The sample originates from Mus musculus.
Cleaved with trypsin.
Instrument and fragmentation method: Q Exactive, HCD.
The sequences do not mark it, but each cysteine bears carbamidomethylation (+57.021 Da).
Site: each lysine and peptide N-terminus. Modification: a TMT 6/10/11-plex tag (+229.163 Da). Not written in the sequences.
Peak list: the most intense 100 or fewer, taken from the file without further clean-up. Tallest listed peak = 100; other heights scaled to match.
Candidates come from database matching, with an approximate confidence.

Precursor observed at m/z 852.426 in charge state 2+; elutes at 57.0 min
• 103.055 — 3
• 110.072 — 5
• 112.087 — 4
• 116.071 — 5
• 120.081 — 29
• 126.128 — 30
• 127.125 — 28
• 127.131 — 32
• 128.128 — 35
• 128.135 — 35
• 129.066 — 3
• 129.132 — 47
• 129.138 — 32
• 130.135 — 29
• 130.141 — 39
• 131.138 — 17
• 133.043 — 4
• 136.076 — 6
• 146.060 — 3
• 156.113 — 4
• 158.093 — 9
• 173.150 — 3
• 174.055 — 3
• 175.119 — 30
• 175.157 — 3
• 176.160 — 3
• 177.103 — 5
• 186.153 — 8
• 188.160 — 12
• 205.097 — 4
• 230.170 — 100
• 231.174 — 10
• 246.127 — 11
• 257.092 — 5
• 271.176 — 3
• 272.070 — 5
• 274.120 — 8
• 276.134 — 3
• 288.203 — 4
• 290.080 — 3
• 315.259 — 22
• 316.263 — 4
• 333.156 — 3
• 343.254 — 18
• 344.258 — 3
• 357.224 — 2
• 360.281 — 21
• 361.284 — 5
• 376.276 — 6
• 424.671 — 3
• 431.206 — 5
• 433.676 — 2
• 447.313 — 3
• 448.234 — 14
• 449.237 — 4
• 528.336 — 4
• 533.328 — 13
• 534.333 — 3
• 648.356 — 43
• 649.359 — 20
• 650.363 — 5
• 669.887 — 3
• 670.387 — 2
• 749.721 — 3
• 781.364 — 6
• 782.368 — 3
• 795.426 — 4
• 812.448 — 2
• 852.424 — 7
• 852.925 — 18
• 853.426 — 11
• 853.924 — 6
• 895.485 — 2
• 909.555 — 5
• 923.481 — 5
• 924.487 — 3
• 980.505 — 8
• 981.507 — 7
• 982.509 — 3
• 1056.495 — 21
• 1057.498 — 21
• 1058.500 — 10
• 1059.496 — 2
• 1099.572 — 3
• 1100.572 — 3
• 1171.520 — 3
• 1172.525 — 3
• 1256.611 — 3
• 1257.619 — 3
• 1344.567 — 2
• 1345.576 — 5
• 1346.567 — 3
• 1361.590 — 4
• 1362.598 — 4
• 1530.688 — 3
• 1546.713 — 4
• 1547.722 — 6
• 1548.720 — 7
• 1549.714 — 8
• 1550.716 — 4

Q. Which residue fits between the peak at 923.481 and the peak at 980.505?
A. Spacing 57.024 -> glycine (G), residue mass 57.021.

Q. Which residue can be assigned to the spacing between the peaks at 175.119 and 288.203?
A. The match is leucine or isoleucine (L/I): gap 113.084, residue mass 113.084.

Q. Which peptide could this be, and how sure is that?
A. LW(kyn)DFQGFECIR 0.90

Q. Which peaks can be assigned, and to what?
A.
y1: 175.119
y2: 288.203
y3: 448.234
y6: 781.364
y8: 1056.495
y9: 1171.520
y10: 1361.590
b1: 343.254
b2: 533.328
b3: 648.356
b4: 795.426
b5: 923.481
b6: 980.505
b8: 1256.611
y1-NH3: 158.093
y2-NH3: 271.176
y3-NH3: 431.206
y10-NH3: 1344.567
a1: 315.259
a5: 895.485
precursor²⁺: 852.424
internal-FQG: 333.156
imm. R-NH3: 112.087
imm. F: 120.081
imm. C(cam): 133.043
intact tag: 230.170
reporter ion: 126.128
reporter ion: 127.125
reporter ion: 127.131
reporter ion: 128.128
reporter ion: 128.135
reporter ion: 129.132
reporter ion: 129.138
reporter ion: 130.135
reporter ion: 130.141
reporter ion: 131.138
intact tag 13C: 231.174
a1 13C: 316.263
b1 13C: 344.258
y3 13C: 449.237
b2 13C: 534.333
b3 13C: 649.359
b3 13C2: 650.363
y6 13C: 782.368
b5 13C: 924.487
b6 13C: 981.507
b6 13C2: 982.509
y8 13C: 1057.498
y8 13C2: 1058.500
y8 13C3: 1059.496
y9 13C: 1172.525
b8 13C: 1257.619
y10 13C: 1362.598

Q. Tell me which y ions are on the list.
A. y1, y2, y3, y6, y8, y9 and y10.